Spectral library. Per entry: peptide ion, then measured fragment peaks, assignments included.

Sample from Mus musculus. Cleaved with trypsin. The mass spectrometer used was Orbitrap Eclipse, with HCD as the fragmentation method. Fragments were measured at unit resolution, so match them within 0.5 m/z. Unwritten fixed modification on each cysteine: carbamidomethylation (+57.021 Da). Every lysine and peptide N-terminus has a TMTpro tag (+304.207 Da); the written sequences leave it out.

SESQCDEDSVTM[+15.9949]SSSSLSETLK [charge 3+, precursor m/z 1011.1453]
```
(204.15,0.17)
(214.20,0.35)
(217.09,0.26)
(300.15,0.24)
(305.10,0.16)
(345.29,0.22)
(385.97,0.33)
(451.38,1.00) = y1
(499.12,0.26)
(506.69,0.18)
(521.28,0.15) = b2
(564.34,0.27) = y2
(564.81,0.18)
(639.85,0.15)
(647.36,0.20)
(665.58,0.31) = y3
(711.19,0.18)
(736.51,0.36) = b4
(793.72,0.18)
(794.52,0.31) = y4
(811.93,0.17)
(839.02,0.15)
(863.37,0.16)
(881.75,0.67) = y5
(896.37,0.41) = b5
(918.99,0.16)
(924.73,0.17)
(930.60,0.20)
(954.18,0.23)
(966.53,0.16)
(973.80,0.16)
(994.71,0.17) = y6
(1120.94,0.17)
(1146.39,0.16)
(1168.86,0.40) = y8
(1246.73,0.18)
(1255.86,0.52) = y9
(1256.54,0.16) = y20++
(1324.91,0.26) = y10-H2O
(1342.85,0.69) = y10
```
Match probability: 0.99